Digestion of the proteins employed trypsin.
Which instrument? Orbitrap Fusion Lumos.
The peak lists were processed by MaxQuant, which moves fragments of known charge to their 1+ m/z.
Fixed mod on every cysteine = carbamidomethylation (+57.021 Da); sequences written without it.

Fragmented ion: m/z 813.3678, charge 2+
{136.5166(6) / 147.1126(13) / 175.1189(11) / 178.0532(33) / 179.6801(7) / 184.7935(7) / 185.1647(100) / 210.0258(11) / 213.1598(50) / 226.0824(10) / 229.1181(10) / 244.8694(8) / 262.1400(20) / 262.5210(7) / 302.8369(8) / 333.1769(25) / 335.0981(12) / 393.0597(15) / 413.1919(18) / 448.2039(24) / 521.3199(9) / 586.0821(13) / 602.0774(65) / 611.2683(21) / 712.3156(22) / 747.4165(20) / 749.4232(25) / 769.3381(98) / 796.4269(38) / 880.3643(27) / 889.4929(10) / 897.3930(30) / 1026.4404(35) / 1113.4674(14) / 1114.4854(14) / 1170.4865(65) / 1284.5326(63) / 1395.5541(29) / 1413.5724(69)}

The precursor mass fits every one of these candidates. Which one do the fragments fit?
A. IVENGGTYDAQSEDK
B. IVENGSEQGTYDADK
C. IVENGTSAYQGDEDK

Final answer: B, IVENGSEQGTYDADK. Count the b and y ions that match: 7 for A, 14 for B and 7 for C.

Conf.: confident, 99%
Interpreted peaks: y1 = 147.1126; a2 = 185.1647; b2 = 213.1598; VE internal = 229.1181; y2 = 262.1400; y3 = 333.1769; y4 = 448.2039; y5 = 611.2683; y6 = 712.3156; y7 = 769.3381; y8-NH3 = 880.3643; y8 = 897.3930; y9 = 1026.4404; y10 = 1113.4674; y11 = 1170.4865; y12 = 1284.5326; y13-H2O = 1395.5541; y13 = 1413.5724